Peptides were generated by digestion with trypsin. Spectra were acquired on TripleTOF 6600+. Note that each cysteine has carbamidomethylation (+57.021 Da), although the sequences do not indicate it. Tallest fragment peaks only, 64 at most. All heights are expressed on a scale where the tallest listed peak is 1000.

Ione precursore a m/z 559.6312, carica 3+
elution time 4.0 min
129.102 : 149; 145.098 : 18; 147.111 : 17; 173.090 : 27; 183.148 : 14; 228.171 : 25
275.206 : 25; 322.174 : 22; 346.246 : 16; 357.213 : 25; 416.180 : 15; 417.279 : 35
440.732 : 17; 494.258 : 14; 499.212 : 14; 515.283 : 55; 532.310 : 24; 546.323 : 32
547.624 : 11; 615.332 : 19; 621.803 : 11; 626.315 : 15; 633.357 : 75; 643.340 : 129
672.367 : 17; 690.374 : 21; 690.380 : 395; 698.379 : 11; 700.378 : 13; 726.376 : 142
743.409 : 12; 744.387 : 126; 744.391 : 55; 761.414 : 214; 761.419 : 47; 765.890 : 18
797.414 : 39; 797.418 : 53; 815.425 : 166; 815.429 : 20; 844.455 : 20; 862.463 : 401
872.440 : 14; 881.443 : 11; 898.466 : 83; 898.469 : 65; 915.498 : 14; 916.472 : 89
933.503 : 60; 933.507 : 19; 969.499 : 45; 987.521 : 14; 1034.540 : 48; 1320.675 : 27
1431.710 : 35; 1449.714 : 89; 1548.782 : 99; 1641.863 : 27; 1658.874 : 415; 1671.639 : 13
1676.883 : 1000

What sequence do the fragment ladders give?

The precursor appears at m/z 559.6312 with charge 3+; its neutral mass is 1675.872 Da.

y-ion series, C-terminus onward, starting at 19.018 (water plus a proton):
y1 147.111: +128.093 = K
y2 275.206: +128.095 = K
y3 346.246: +71.040 = A
y4 417.279: +71.033 = A
y5 546.323: +129.044 = E
y6 633.357: +87.034 = S
y7 690.380: +57.023 = G
y8 761.414: +71.034 = A
y9 862.463: +101.049 = T
y10 933.503: +71.040 = A
y11 1034.540: +101.037 = T
y 1320.675: +286.135 = a gap that this step does not resolve
y 1449.714: +129.039 = E
y 1548.782: +99.068 = V
Subtract the last y ion from the whole peptide (MH+): 128.10 = K

b-ion ladder, read starting at the N-terminus, from a single proton (1.007):
b2 228.171: +227.164 = maybe K + V; order not shown
b3 357.213: +129.042 = E
b5 515.283: +158.070 = maybe A + S, or G + T; order not shown
b6 643.340: +128.057 = Q
b7 744.387: +101.047 = T
b8 815.425: +71.038 = A
b9 916.472: +101.047 = T

Sequence with mass gaps: KVE(158.070 Da)QTATAGSEAAKK.

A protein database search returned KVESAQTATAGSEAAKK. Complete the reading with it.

158.070: SA, 158.069 by calculation
The whole peptide comes to 1675.874 Da, against 1675.872 measured.

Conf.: firm
Fragment ions: 1676.88: precursor; 862.46: y9; 690.38: y7; 761.41: y8; 815.43: b8; 129.10: y1-H2O; 726.38: b7-H2O; 643.34: b6; 744.39: b7; 1548.78: y16; 1449.71: y15; 916.47: b9; 898.47: b9-H2O; 633.36: y6; 933.50: y10; 515.28: b5; 1034.54: y11; 969.50: b10-H2O; 797.41: b8-H2O; 1431.71: y15-H2O; 417.28: y4; 546.32: y5; 173.09: int TA; 1320.68: y14; 275.21: y2; 357.21: b3; 228.17: b2; 322.17: b6^2; 844.46: y9-H2O; 765.89: b16^2; 145.10: int TA-CO; 672.37: y7-H2O; 147.11: y1; 346.25: y3; 416.18: int ESAQ; 626.32: b6-NH3; 494.26: b10^2; 743.41: y8-H2O; 621.80: b13-H2O^2